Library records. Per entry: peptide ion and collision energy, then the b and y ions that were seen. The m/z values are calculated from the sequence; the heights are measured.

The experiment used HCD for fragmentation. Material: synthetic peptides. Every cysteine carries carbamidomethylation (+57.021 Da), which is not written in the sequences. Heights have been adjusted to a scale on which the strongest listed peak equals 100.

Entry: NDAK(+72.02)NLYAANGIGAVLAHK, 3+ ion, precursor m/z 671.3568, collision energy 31
147.113	44	y1
178.108	1	y3^2
230.077	38	b2
251.119	1	b4^2
284.172	37	y2
301.114	25	b3
308.140	9	b5^2
319.703	2	y6^2
355.209	24	y3
364.682	5	b6^2
446.214	23	b7^2
468.293	14	y4
481.733	8	b8^2
490.288	3	y10^2
501.230	23	b4
517.251	1	b9^2
525.806	11	y11^2
561.325	3	y12^2
567.361	18	y5
615.273	15	b5
638.398	23	y6
642.857	10	y13^2
687.836	1	b13^2
695.420	100	y7
699.399	8	y14^2
728.357	33	b6
756.420	1	y15^2
808.504	11	y8
829.431	7	b16^2
865.525	16	y9
891.421	11	b7
891.997	1	y17^2
962.458	4	b8
979.568	16	y10
1050.605	19	y11
1121.643	15	y12
1147.538	1	b10
1204.559	2	b11
1284.706	5	y13
1397.790	1	y14
1511.833	1	y15

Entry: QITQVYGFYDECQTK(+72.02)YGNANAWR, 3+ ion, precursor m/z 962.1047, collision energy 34
175.119	78	y1
242.150	21	b2
343.198	12	b3
361.198	10	y2
432.235	11	y3
471.256	11	b4
546.278	11	y4
731.358	20	y6
788.380	75	y7
951.443	100	y8
1151.559	44	y9
1252.607	39	y10

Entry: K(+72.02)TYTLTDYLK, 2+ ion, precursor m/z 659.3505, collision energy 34
147.113	21	y1
260.197	17	y2
302.171	40	b2
423.260	32	y3
448.224	3	b7^2
465.234	19	b3
538.287	19	y4
566.282	10	b4
639.335	35	y5
679.366	2	b5
752.419	29	y6
853.467	52	y7
895.441	4	b7
1016.530	100	y8
1117.578	46	y9

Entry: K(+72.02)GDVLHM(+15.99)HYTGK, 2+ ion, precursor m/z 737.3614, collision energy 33
147.113	68	y1
204.134	34	y2
258.145	23	b2
305.182	51	y3
373.172	100	b3
468.245	33	y4
472.240	32	b4
605.304	43	y5
637.303	22	y11^2
889.398	37	y7
1002.483	16	y8